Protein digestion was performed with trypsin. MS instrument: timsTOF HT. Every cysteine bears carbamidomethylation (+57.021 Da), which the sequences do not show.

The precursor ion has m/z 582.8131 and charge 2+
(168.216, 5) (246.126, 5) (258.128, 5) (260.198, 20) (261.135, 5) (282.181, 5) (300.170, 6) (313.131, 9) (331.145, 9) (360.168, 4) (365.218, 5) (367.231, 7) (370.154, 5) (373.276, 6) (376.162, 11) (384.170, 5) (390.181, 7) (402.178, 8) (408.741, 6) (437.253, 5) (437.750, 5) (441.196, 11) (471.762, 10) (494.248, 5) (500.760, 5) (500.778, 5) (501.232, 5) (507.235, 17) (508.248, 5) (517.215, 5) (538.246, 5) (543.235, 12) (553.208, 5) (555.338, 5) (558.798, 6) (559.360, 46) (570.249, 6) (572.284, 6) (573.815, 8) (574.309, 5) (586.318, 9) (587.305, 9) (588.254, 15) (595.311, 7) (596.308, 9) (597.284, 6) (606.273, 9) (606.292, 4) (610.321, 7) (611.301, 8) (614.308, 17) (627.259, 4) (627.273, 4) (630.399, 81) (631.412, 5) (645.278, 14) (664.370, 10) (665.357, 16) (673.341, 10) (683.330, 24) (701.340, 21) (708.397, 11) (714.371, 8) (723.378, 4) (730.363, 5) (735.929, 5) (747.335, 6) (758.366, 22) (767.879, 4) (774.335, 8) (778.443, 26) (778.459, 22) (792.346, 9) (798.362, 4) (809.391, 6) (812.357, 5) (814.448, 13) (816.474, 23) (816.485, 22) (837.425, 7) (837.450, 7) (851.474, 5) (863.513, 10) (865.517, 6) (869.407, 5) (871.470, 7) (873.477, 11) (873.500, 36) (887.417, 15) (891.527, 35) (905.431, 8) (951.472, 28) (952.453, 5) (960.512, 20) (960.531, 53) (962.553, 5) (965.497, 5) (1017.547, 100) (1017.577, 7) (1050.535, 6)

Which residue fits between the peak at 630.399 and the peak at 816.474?
Observed difference: 186.075. Matching residue: tryptophan (W). Residue mass: 186.079.

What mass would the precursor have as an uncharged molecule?
Neutral mass = 2 × (m/z − 1.00728) = 1163.612 Da.

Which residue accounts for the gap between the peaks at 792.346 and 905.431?
The peaks are 113.085 apart, matching leucine or isoleucine (L/I) with residue mass 113.084.

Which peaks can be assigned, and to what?
y2 +IK at 260.20; y4 +WL at 559.36; y5 +A at 630.40; y6 +W at 816.47; y6(2+) at 408.74; y7 +G at 873.50; y7(2+) at 437.25; y8 +S at 960.53; y9 +G at 1017.55; b6 at 606.27; b7 +W at 792.35; b8 +L at 905.43; y8-H2O(2+) at 471.76; y9-NH3(2+) at 500.76; b5-H2O at 517.22; b6-H2O at 588.25; b7-H2O at 774.34; b8-H2O at 887.42; precursor-H2O(2+) at 573.82; internal-WL at 300.17; internal-SGWA at 402.18

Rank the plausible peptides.
FGSGWAWLIK (prob. 99%)

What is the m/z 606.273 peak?
The identity of the m/z 606.273 peak is b6: the first 6 residues (FGSGWA), charge 1+.

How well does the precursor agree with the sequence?
m/z calculated: 582.8137. Resulting error: -1.0 ppm.

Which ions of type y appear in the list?
y2, y4, y5, y6, y7, y8 and y9.

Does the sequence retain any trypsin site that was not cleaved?
There are none.